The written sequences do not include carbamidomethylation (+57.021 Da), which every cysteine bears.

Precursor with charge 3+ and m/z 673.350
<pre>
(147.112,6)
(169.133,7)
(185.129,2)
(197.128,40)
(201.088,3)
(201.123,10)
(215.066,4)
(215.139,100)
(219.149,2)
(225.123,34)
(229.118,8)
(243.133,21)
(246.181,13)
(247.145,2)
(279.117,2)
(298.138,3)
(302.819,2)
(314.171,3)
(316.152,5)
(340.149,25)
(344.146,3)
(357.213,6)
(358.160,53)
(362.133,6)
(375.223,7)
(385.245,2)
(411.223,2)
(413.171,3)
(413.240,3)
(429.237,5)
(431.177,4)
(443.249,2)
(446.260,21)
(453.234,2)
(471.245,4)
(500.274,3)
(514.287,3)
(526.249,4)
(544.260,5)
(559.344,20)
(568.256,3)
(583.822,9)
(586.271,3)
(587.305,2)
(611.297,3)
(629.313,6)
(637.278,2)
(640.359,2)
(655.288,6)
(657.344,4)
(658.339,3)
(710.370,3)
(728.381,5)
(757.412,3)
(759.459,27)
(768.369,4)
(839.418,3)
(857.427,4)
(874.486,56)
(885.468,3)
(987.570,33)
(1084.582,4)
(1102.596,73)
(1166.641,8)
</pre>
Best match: [Acetyl]-GDFMFVIPALQVAHFQR 35% / anything else 65%
Precursor neutral mass: 2017.028 Da
Peak assignments:
<pre>
(147.112,6) (unknown)
(169.133,7) (unknown)
(185.129,2) (unknown)
(197.128,40) (unknown)
(201.088,3) (unknown)
(201.123,10) (unknown)
(215.066,4) (b2+)
(215.139,100) (unknown)
(219.149,2) (unknown)
(225.123,34) (unknown)
(229.118,8) (unknown)
(243.133,21) (unknown)
(246.181,13) (unknown)
(247.145,2) (unknown)
(279.117,2) (unknown)
(298.138,3) (unknown)
(302.819,2) (unknown)
(314.171,3) (unknown)
(316.152,5) (unknown)
(340.149,25) (unknown)
(344.146,3) (unknown)
(357.213,6) (unknown)
(358.160,53) (unknown)
(362.133,6) (b3+)
(375.223,7) (unknown)
(385.245,2) (unknown)
(411.223,2) (unknown)
(413.171,3) (unknown)
(413.240,3) (unknown)
(429.237,5) (unknown)
(431.177,4) (unknown)
(443.249,2) (unknown)
(446.260,21) (unknown)
(453.234,2) (unknown)
(471.245,4) (unknown)
(500.274,3) (unknown)
(514.287,3) (unknown)
(526.249,4) (unknown)
(544.260,5) (unknown)
(559.344,20) (unknown)
(568.256,3) (unknown)
(583.822,9) (y10++)
(586.271,3) (unknown)
(587.305,2) (y4+)
(611.297,3) (unknown)
(629.313,6) (unknown)
(637.278,2) (unknown)
(640.359,2) (y11++)
(655.288,6) (unknown)
(657.344,4) (unknown)
(658.339,3) (y5+)
(710.370,3) (unknown)
(728.381,5) (unknown)
(757.412,3) (y6+)
(759.459,27) (unknown)
(768.369,4) (unknown)
(839.418,3) (unknown)
(857.427,4) (unknown)
(874.486,56) (unknown)
(885.468,3) (y7+)
(987.570,33) (unknown)
(1084.582,4) (unknown)
(1102.596,73) (unknown)
(1166.641,8) (y10+)
</pre>

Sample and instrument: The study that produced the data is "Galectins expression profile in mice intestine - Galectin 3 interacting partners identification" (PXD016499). Biological source: Mus musculus. Sample details: strain: C57BL/6; material: jejunum enterocytes. Enzyme used for proteolysis: trypsin. Precursor fragmentation: HCD.